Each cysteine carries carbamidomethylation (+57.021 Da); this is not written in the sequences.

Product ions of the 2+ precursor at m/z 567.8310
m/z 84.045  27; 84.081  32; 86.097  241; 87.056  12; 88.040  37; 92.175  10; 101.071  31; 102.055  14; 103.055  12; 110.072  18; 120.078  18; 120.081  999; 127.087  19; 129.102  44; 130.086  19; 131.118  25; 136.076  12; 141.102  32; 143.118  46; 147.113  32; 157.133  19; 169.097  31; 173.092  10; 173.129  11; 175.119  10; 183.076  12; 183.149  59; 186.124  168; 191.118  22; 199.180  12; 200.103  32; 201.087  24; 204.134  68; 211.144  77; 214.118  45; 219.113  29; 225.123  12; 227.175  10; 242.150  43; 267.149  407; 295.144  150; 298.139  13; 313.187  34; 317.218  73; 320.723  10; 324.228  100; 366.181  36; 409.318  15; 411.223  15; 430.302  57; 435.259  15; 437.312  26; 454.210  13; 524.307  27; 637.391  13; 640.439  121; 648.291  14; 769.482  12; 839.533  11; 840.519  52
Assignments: y1 +K at 147.113; y2 +G at 204.134; y3 +L at 317.218; y4 +L at 430.302; y6 +PI at 640.439; y6++ at 320.723; y7 +Q(deam) at 769.482; y8 +A at 840.519; b2 +FF at 295.144; b3 +A at 366.181; y1-H2O at 129.102; y1-NH3 at 130.086; y2-H2O at 186.124; a2 at 267.149; int AQ(deam)-CO at 173.092; int PI-CO at 183.149; int FA-CO at 191.118; int IL-CO at 199.180; int AQ(deam) at 201.087; int PI at 211.144; int FA at 219.113; int IL at 227.175; int AQ(deam)P at 298.139; int PIL at 324.228; int AQ(deam)PI at 411.223; int PILL at 437.312; immonium K-NH3 at 84.081; immonium L/I at 86.097; immonium F at 120.081
Sequences that fit: {"FFAQ(deam)PILLGK": "99%"}
Precursor error: -0.9 ppm | Backbone bonds with an ion: 7 of 9 | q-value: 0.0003 | Organism: Aliivibrio salmonicida

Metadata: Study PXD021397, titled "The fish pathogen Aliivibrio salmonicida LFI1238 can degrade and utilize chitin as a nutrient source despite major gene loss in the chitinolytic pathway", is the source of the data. The analysed material came from Aliivibrio salmonicida LFI1238. The study tests whether the fish pathogen Aliivibrio salmonicida LFI1238 can degrade and use chitin despite gene decay in its chitinolytic pathway. Proteomics was done on cultures grown on beta-chitin as the sole carbon source, split into supernatant, cell pellet and substrate-bound fractions, to detect the chitinase and lytic polysaccharide monooxygenases. Conditions of this sample: strain: LFI1238; medium: minimal medium with 1% beta-chitin as sole carbon source; time: mid-exponential phase. Protease: trypsin. Instrument: Q Exactive (fragmentation by HCD).